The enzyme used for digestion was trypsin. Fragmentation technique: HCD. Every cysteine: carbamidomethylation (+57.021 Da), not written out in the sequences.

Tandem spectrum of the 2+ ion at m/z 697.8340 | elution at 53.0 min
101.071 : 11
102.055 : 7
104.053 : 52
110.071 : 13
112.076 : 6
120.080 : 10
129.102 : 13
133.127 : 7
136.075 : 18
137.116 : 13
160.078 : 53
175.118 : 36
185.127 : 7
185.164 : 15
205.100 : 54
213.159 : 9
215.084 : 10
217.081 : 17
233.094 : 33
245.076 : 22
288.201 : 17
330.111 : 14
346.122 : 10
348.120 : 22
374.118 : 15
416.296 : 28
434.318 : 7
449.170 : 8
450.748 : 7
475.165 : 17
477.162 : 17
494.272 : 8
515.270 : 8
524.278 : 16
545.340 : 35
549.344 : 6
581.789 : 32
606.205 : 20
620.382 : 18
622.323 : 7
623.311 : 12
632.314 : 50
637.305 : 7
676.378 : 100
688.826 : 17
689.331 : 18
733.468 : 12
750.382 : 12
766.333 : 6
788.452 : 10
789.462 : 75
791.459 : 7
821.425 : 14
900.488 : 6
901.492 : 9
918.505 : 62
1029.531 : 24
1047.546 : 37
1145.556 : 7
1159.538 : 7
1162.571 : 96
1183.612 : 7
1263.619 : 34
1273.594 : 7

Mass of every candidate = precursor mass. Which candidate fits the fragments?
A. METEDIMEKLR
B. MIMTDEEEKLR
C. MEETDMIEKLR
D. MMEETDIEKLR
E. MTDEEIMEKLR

E, i.e. MTDEEIMEKLR.

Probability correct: 99%
Matched peaks: 102.055 immonium E, 104.053 immonium M, 175.118 y1, 205.100 a2, 215.084 b2-H2O, 217.081 internal TD, 233.094 b2, 245.076 internal DE, 288.201 y2, 330.111 b3-H2O, 346.122 internal TDE, 348.120 b3, 374.118 internal DEE, 416.296 y3, 449.170 a4, 450.748 y7-H2O²⁺, 475.165 internal TDEE, 477.162 b4, 515.270 y8-H2O²⁺, 524.278 y8²⁺, 545.340 y4, 581.789 y9²⁺, 606.205 b5, 623.311 y10-H2O²⁺, 632.314 y10²⁺, 676.378 y5, 688.826 prec-H2O²⁺, 689.331 prec-H2O²⁺+i, 789.462 y6, 900.488 y7-H2O, 918.505 y7, 1029.531 y8-H2O, 1047.546 y8, 1145.556 y9-NH3, 1162.571 y9, 1263.619 y10